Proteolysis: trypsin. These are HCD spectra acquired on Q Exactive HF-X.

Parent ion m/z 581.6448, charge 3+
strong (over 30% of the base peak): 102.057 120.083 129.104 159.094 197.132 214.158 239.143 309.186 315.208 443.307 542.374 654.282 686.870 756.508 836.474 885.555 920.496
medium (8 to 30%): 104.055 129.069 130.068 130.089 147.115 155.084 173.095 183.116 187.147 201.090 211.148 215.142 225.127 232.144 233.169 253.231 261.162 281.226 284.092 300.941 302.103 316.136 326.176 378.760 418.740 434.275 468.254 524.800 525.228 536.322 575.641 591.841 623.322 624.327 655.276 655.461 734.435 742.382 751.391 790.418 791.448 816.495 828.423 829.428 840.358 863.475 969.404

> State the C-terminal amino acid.
Lysine, symbol K.

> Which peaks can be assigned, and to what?
y1	147.115
y3	315.208
y4	443.307
y5	542.374
y6	655.461
y7	756.508
y7(2+)	378.760
y8	885.555
y9(2+)	536.322
y12(2+)	686.870
y13(2+)	751.391
y1-H2O	129.104
y1-NH3	130.089
y8-H2O(2+)	434.275
y10-H2O(2+)	591.841
y13-H2O(2+)	742.382
b2-NH3	225.127
b6-H2O	654.282
b7-H2O	840.358
b8-H2O	969.404
a2	214.158
parent-H2O(3+)	575.641
int. TL-CO	187.147
int. TL-H2O	197.132
int. TL	215.142
int. EGD-H2O	284.092
int. EGD	302.103
int. EW	316.136
imm(E)	102.057
imm(W)	159.094

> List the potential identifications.
1. QLEGDEWETLVKPAK | 0.99

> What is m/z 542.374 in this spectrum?
The peak at m/z 542.374 belongs to y5, i.e. the last 5 residues (VKPAK), charge 1+.

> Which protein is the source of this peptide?
S-adenosylmethionine:tRNA ribosyltransferase-isomerase (queA, A0A1D2KIQ1, Brochothrix thermosphacta), residues 86 to 100.

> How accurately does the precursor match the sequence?
The theoretical value, m/z 581.6368, yields a relative error of +13.7 ppm.

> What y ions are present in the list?
y1, y3, y4, y5, y6, y7, y8, y9, y12 and y13.